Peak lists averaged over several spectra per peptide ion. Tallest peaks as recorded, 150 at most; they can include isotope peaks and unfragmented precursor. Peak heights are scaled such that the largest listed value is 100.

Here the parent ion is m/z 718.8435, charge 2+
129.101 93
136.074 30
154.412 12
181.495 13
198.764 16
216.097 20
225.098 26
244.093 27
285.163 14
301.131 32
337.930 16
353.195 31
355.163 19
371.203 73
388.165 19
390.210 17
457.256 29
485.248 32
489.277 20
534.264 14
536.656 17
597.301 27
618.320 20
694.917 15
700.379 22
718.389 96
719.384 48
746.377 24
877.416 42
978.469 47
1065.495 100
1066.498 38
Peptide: NEKSTMQELNSR
Match confidence: 0.99
Calculated mass: 1435.6725 Da
Backbone bonds with an ion: 7 of 11
Protein: Keratin, type I cytoskeletal 9 (KRT9, P35527)
Organism: Homo sapiens
Peak identities: 216.10 -> a2, 244.09 -> b2, 355.16 -> b3-NH3, 489.28 -> y4, 597.30 -> y10²⁺, 618.32 -> y5, 746.38 -> y6, 877.42 -> y7, 978.47 -> y8, 1065.50 -> y9, 1066.50 -> y9+i

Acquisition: Species: Homo sapiens. Which fragmentation method? HCD.